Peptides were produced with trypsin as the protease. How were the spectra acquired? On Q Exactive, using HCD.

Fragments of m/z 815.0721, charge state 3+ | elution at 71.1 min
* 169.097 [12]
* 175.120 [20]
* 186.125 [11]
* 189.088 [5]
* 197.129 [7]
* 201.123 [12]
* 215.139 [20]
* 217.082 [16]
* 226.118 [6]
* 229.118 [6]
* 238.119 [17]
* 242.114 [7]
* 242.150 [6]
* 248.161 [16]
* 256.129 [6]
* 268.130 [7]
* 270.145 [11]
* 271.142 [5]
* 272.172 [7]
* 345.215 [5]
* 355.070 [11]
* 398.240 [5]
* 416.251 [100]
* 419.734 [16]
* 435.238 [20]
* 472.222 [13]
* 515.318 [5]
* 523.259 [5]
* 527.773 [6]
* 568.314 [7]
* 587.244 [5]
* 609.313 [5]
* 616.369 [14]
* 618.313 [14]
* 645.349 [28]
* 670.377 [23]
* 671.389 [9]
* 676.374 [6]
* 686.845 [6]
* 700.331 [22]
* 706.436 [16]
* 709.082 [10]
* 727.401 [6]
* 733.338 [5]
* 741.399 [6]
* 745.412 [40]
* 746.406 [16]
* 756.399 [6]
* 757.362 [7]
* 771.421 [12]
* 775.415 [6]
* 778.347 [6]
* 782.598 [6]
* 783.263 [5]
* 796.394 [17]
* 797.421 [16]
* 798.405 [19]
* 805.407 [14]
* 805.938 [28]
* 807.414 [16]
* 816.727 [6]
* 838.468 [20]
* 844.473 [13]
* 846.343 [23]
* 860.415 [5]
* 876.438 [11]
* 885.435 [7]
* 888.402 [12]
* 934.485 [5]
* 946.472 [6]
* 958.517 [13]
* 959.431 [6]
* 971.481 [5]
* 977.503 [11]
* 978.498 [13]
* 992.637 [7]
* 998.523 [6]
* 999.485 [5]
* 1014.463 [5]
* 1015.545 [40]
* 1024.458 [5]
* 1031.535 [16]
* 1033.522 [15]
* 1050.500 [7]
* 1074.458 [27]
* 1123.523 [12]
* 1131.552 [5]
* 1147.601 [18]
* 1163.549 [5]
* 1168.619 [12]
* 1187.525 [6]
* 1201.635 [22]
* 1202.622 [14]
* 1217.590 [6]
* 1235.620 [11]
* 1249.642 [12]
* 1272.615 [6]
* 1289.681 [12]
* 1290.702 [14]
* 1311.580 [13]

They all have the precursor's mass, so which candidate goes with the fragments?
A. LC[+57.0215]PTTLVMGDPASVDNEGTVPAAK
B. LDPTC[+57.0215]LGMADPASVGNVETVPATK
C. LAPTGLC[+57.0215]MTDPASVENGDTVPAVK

B
Per candidate, the matched b and y ions number 1 for A, 16 for B and 0 for C.

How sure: 0.99
Annotation: {"a2": 201.123, "b2": 229.118, "internal PAS-H2O": 238.119, "y2": 248.161, "internal PAS": 256.129, "internal PAT": 270.145, "internal VGN": 271.142, "y4-H2O": 398.240, "y4": 416.251, "internal PTC[+57.0215]L": 472.222, "y5": 515.318, "b5": 587.244, "y6": 616.369, "y14-H2O++": 676.374, "b6": 700.331, "y7-H2O": 727.401, "y7": 745.412, "b7": 757.362, "y8": 844.473, "b8": 888.402, "y9": 958.517, "b9": 959.431, "y10-NH3": 998.523, "y10": 1015.545, "y21-H2O++": 1050.500, "b10": 1074.458, "y12": 1201.635, "b13-H2O": 1311.580}